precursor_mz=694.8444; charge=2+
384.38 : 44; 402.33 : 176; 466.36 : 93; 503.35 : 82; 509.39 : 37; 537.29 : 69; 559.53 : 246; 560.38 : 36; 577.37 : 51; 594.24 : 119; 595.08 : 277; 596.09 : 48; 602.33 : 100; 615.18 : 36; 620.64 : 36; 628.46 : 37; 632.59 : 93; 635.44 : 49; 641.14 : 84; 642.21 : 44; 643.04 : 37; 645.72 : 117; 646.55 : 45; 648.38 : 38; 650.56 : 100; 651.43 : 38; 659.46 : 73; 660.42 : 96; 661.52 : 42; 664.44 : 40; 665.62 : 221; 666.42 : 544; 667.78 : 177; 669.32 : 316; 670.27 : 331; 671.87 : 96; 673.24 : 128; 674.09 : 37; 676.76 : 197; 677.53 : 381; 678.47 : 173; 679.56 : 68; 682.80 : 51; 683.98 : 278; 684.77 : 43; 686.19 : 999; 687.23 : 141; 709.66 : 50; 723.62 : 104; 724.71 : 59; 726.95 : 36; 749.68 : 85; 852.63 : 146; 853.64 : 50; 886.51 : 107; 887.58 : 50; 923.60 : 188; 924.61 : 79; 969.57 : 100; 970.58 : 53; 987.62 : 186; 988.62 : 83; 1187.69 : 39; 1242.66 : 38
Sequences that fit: {"VTAH(+57.02)AEGYTPSAK": "fairly confident, 90%"}
Theoretical neutral mass: 1387.6732 Da | Error: +0.8 ppm | Intensity explained: 48% | Bonds covered: 8 of 12 | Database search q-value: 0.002 | Source protein: Adipocyte enhancer-binding protein 1 (AEBP1, Q8IUX7) | Protein positions: 953-965 | Species: Homo sapiens
Assigned peaks: 402.33 y4 | 503.35 y5 | 852.63 y8 | 923.60 y9 | 559.53 y10++ | 595.08 y11++ | 645.72 y12++ | 466.36 b4 | 537.29 b5 | 886.51 b8 | 987.62 b9 | 1242.66 b12 | 384.38 y4-H2O | 969.57 b9-H2O | 509.39 a5 | 666.42 y6 or b6 | 723.62 y7 or b7 | 686.19 precursor-H2O++ | 853.64 y8 M+1 | 887.58 b8 M+1 | 924.61 y9 M+1 | 988.62 b9 M+1

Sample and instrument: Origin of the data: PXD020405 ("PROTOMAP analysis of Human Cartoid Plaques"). This one is from Homo sapiens. Conditions of this sample: material: carotid atherosclerotic plaque tissue; clinical group: carotid atherosclerosis; method: SDS-PAGE in-gel tryptic digest, label-free LC-MS/MS; fraction: gel band 1. Protein digestion was performed with trypsin. The spectra were recorded with CID fragmentation. Fragment m/z values are accurate only to about 0.5.